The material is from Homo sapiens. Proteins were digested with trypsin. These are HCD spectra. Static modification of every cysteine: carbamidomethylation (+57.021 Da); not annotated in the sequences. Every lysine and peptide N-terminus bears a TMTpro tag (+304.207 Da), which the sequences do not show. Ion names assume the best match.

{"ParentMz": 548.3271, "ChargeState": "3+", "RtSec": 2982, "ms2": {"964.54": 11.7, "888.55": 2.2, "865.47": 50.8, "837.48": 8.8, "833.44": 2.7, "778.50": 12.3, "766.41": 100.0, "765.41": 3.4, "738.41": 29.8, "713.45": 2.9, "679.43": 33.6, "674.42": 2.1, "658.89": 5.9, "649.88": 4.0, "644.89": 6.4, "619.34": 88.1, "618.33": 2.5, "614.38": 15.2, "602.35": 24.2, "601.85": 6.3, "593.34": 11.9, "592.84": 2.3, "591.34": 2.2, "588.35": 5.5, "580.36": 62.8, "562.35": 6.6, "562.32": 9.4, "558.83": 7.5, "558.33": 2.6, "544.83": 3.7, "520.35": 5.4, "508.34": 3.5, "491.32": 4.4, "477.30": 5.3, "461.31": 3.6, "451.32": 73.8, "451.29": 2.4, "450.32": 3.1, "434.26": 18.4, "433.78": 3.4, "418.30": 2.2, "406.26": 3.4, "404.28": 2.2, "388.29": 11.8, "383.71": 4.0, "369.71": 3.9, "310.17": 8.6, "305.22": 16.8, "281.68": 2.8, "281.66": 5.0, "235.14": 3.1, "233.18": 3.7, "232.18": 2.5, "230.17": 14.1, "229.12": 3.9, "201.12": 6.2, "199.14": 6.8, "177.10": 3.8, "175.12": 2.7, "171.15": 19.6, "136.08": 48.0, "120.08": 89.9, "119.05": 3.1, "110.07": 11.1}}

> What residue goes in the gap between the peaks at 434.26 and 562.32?
Gap of 128.06 observed, consistent with residue mass 128.06 for glutamine (Q).

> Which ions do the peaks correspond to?
451.32 y1
580.36 y2
679.43 y3
778.50 y4
434.26 b1
562.32 b2
619.34 b3
766.41 b4
865.47 b5
964.54 b6
562.35 y2-18
281.68 y2-18^2
406.26 a1
591.34 a3
738.41 a4
837.48 a5
171.15 int VV-28
199.14 int VV
201.12 int VE-28
229.12 int VE
120.08 Imm-F
305.22 whole tag

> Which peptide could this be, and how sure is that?
EQGFVVVEK
Conf.: firm

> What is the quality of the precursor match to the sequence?
Calc. m/z 548.3268, error +0.5 ppm.

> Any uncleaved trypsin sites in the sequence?
None were missed.